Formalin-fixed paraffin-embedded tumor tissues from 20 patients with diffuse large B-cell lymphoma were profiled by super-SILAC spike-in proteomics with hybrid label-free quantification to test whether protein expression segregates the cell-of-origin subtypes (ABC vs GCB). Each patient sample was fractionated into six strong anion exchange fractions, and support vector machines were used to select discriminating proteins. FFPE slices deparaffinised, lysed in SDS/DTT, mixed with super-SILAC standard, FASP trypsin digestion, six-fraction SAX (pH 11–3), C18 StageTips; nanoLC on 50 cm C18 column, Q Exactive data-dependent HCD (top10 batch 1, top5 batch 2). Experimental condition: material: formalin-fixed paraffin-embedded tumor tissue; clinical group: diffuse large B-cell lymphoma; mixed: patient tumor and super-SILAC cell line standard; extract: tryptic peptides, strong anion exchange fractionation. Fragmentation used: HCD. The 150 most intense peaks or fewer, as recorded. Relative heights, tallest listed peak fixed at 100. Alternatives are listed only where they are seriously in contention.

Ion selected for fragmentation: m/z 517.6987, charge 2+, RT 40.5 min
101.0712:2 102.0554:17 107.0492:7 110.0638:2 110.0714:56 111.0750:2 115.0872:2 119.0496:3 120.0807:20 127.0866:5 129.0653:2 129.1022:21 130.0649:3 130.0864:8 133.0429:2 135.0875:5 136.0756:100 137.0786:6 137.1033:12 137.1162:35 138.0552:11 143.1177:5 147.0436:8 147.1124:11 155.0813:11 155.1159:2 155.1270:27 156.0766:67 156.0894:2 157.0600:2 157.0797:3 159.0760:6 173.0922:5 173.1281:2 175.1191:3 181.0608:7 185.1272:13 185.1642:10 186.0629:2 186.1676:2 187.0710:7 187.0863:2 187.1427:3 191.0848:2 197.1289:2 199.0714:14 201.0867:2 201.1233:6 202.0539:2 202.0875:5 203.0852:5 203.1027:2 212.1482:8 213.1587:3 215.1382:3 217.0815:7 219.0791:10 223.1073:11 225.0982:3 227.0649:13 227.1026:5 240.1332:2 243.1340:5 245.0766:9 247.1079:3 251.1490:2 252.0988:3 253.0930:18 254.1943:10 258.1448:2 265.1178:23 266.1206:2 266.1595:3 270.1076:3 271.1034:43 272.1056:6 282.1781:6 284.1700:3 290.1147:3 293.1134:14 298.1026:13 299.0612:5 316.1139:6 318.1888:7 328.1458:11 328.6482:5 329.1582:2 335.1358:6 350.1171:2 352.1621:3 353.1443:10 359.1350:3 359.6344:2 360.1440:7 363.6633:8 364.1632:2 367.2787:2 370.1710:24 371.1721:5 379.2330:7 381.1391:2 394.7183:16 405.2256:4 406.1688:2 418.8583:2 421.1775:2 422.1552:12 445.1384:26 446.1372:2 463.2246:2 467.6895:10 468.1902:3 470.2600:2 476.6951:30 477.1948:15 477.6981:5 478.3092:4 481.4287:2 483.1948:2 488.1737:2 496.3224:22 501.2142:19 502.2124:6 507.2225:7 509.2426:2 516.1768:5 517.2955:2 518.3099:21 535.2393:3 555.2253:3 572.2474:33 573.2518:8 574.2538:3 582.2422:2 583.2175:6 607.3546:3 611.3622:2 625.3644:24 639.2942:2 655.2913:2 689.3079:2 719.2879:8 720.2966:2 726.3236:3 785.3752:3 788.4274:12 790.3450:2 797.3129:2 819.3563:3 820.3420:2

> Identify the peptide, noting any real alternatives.
1) EDAM[+15.9949]AMVDH, 0.99

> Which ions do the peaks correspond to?
a1 = 102.0554, Imm-H = 110.0714, Imm-H M+1 = 111.0750, y1 = 156.0766, y1 M+1 = 157.0797, a2 = 217.0815, b2-H2O = 227.0649, b2 = 245.0766, y2-H2O = 253.0930, y2 = 271.1034, y2 M+1 = 272.1056, int(AM[+15.9949]A) = 290.1147, b3-H2O = 298.1026, b3 = 316.1139, y6-CH4SO++ = 328.1458, y6-CH4SO++ M+1 = 328.6482, int(M[+15.9949]AM) = 350.1171, y3-H2O = 352.1621, y6++ = 360.1440, y3 = 370.1710, y3 M+1 = 371.1721, b4-H2O = 445.1384, y4-H2O = 483.1948, y4 = 501.2142, y5 = 572.2474, y5 M+1 = 573.2518, y5 M+2 = 574.2538, y6 = 719.2879, y6 M+1 = 720.2966, y7-CH4SO = 726.3236

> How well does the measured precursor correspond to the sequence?
The m/z should be 517.6995 in theory, so the error is -1.6 ppm.

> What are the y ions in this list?
y1, y2, y3, y4, y5 and y6.

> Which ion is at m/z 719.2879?
That's y6 at m/z 719.2879, in other words the last 6 residues (MAMVDH), charge 1+.

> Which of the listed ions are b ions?
b2 and b3.